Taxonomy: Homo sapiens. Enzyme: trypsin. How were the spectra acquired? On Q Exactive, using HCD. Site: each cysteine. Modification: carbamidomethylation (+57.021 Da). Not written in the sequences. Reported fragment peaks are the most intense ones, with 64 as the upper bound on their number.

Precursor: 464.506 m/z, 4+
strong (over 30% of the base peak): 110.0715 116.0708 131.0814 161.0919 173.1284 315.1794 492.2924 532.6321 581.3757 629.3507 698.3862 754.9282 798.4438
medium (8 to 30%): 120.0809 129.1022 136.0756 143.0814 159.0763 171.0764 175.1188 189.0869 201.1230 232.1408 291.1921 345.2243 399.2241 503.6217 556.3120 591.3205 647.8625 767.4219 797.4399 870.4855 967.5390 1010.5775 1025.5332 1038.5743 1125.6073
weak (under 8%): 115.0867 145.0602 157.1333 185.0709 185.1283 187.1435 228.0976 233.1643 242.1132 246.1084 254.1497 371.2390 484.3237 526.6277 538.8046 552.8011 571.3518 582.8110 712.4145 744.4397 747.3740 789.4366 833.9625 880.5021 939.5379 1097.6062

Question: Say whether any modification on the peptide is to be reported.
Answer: No, none to report.

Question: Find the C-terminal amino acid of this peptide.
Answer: Arginine (R)

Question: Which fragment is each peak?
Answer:
- 698.3862: y12++
- 798.4438: y14++
- 492.2924: y4
- 110.0715: imm. H
- 161.0919: a2
- 754.9282: y13++
- 131.0814: SA-CO internal
- 315.1794: y5++
- 173.1284: SL-CO internal
- 629.3507: y5
- 532.6321: y14+++
- 345.2243: y3
- 159.0763: SA internal
- 647.8625: y11++
- 189.0869: b2
- 171.0764: b2-H2O
- 797.4399: y7
- 120.0809: imm. F
- 1025.5332: y9
- 503.6217: y13+++
- 175.1188: y1
- 556.3120: y15+++
- 201.1230: SL internal
- 399.2241: y7++
- 232.1408: y2
- 591.3205: y10++
- 246.1084: SAS internal
- 789.4366: y14-H2O++
- 484.3237: LTIR internal
- 242.1132: b3-H2O
- 228.0976: SAS-H2O internal
- 747.3740: b14-NH3++
- 833.9625: y15++
- 582.8110: y10-NH3++
- 371.2390: TIR internal

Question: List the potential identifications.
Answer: TSASLTIRPMPAHFIGR
Certainty: 99%

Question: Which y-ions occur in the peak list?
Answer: y1, y2, y3, y4, y5, y7, y9, y10, y11, y12, y13, y14 and y15.